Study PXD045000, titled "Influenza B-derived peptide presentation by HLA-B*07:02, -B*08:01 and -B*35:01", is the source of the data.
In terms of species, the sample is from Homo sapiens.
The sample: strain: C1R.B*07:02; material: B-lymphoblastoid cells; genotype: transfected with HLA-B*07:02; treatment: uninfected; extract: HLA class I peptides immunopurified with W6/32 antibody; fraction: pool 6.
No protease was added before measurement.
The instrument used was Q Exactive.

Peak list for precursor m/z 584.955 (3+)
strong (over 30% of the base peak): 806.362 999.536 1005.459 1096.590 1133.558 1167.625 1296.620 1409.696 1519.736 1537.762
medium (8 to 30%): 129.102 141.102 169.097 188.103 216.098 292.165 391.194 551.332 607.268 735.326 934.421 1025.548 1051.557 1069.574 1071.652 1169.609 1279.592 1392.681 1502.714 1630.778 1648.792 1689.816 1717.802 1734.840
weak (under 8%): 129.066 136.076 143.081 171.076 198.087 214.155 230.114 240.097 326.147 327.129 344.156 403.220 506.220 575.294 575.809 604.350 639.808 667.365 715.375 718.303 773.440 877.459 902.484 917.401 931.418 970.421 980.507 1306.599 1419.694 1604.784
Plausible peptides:
- NTQIYKAQAQTDRES	99%
Mods: none; Theoretical neutral mass: 1751.8438 Da; Cleavages seen: 11 of 14; Organism: Homo sapiens; Neutral mass: 1751.843 Da; Order not shown by the fragments: N1-T2, R13-S15
Fragment assignments:
y11	1296.620
y12	1409.696
y13-H2O	1519.736
y9	1005.459
y10	1133.558
y13	1537.762
y7	806.362
y5	607.268
y8	934.421
y6	735.326
a2	188.103
b2	216.098
y11-NH3	1279.592
y12-NH3	1392.681
y3	391.194
b14-NH3	1630.778
internal YK	292.165
b3	344.156
b3-H2O	326.147
y4	506.220
internal TQ	230.114
y8-NH3	917.401
y6-NH3	718.303
b2-H2O	198.087
b3-NH3	327.129
imm(Y)	136.076
y11-H2O(2+)	639.808
Apparently also in the isolation window: APPEYHRKAV, charge 2, m/z 584.32; its peaks: b2 169.097, y6 773.440, y7 902.484, y8 999.536, y9 1096.590